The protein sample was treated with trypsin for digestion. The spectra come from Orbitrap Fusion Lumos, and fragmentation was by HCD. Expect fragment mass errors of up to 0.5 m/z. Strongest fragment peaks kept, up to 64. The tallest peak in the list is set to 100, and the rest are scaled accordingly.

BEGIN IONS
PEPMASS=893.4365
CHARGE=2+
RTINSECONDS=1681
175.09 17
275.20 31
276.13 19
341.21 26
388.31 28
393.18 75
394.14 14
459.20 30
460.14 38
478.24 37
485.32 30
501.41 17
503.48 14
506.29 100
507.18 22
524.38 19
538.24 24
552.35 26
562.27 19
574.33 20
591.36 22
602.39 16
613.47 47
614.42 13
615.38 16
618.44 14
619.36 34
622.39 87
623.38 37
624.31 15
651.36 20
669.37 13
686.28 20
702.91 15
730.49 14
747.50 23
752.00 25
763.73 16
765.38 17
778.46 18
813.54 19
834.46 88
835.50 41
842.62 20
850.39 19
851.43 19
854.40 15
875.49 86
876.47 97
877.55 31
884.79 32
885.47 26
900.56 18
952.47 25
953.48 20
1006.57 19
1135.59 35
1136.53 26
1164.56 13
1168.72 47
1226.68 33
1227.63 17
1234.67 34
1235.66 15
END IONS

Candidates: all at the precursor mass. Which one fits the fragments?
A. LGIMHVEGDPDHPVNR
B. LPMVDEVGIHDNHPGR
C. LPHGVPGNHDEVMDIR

Chosen: A (LGIMHVEGDPDHPVNR). Matched ions (b and y): 15 for A, 3 for B and 2 for C.

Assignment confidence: 0.99
Fragment matches: 834.46 y7, 622.39 y5, 835.50 y7 iso1, 623.38 y5 iso1, 1135.59 y10, 1234.67 y11, 884.79 precursor-H2O^2+, 485.32 y4, 388.31 y3, 1136.53 y10 iso1, 552.35 b5, 752.00 y13^2+, 952.47 b9, 651.36 b6, 1006.57 y9, 524.38 a5, 175.09 y1, 1235.66 y11 iso1, 1164.56 b11